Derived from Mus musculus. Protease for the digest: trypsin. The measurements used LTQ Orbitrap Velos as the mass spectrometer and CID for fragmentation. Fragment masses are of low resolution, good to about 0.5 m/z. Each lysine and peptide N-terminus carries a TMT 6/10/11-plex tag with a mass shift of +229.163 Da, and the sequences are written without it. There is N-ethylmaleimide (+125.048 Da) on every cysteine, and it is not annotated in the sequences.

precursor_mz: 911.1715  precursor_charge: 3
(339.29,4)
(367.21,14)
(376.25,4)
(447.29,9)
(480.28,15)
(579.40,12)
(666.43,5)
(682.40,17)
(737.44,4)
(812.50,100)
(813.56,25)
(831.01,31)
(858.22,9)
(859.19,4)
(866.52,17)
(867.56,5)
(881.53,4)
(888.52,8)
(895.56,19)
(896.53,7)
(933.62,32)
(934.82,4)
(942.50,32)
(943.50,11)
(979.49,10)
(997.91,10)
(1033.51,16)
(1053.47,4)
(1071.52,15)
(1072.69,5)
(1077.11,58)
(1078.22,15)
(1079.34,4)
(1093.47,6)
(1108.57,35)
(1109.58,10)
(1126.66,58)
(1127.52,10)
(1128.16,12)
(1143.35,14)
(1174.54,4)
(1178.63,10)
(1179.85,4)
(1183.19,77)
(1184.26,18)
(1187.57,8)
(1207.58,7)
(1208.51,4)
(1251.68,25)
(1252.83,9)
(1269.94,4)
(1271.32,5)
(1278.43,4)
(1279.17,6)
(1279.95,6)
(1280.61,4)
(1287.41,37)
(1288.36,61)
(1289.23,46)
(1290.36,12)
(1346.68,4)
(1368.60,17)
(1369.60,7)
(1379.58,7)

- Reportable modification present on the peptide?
  The answer is no.

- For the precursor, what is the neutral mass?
  The m/z less the proton mass (1.00728), all multiplied by 3, is 2730.493 Da.

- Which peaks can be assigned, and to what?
  376.25 = y1 +K; 447.29 = y2 +A; 942.50 = y6; 1071.52 = y7 +E; 1368.60 = y10 +PAE; 812.50 = y12++ +VR; 933.62 = y14++ +LE; 997.91 = y15++ +E; 1033.51 = y16++ +A; 1077.11 = y17++ +S; 1126.66 = y18++ +V; 1183.19 = y19++ +L; 367.21 = b1 +H; 480.28 = b2 +L; 579.40 = b3 +V; 666.43 = b4 +S; 737.44 = b5 +A; 866.52 = b6 +E; 979.49 = b7 +L; 1108.57 = b8 +E; 1207.58 = b9 +V; 682.40 = b10++ +R; 831.01 = b13++ +PAE; 895.56 = b14++ +E; 1093.47 = b17++ +PCA; 1143.35 = b18++ +V; 1178.63 = b19++ +A; 1053.47 = y7-H2O; 339.29 = a1; 867.56 = b6 iso1; 943.50 = y6 iso1; 1072.69 = y7 iso1; 1109.58 = b8 iso1; 1208.51 = b9 iso1; 1369.60 = y10 iso1

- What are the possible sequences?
  1. HLVSAELEVRPAEEPCAVAK, 0.99

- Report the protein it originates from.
  Ribosome-releasing factor 2, mitochondrial (Gfm2, Q8R2Q4), residues 586 to 605.

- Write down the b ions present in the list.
  b1, b2, b3, b4, b5, b6, b7, b8, b9, b10, b13, b14, b17, b18 and b19.

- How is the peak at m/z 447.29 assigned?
  It is y2 at m/z 447.29: the last 2 residues (AK), charge 1+.